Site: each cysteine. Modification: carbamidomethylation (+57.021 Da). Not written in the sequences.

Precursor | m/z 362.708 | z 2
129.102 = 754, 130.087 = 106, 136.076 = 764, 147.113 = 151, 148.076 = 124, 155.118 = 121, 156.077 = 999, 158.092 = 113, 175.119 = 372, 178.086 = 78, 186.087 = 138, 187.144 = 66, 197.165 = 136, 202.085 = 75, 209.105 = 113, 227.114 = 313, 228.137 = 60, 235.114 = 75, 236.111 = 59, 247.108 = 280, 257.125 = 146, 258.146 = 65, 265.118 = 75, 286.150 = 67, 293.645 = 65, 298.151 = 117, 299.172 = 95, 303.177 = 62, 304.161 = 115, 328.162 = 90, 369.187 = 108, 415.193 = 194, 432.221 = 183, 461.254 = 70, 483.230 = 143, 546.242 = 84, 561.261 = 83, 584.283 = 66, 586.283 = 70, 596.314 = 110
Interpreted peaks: y1 156.077, y2 227.114, y3 298.151, y4 369.187, y5 483.230, y6 596.314, y2-H2O 209.105, internal NAA 257.125, internal LNA 299.172, internal NAAA 328.162
Peptide: KLNAAAH 99%
Molecular formula: C31H53N11O9
Theoretical neutral mass: 723.4028 Da
Backbone bonds with an ion: 6 of 6
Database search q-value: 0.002
Source protein: Protein-glutamine gamma-glutamyltransferase 4 (Tgm4, Q8BZH1)
Protein positions: 17-23
Order not shown by the fragments: none

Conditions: This sample is of Mus musculus origin. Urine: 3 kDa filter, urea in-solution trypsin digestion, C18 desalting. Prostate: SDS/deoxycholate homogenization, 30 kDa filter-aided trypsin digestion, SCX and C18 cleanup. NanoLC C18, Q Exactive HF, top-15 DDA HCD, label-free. Experimental condition: material: prostate; treatment: untreated; time: 8 weeks. The proteins had been digested by trypsin. These are HCD spectra.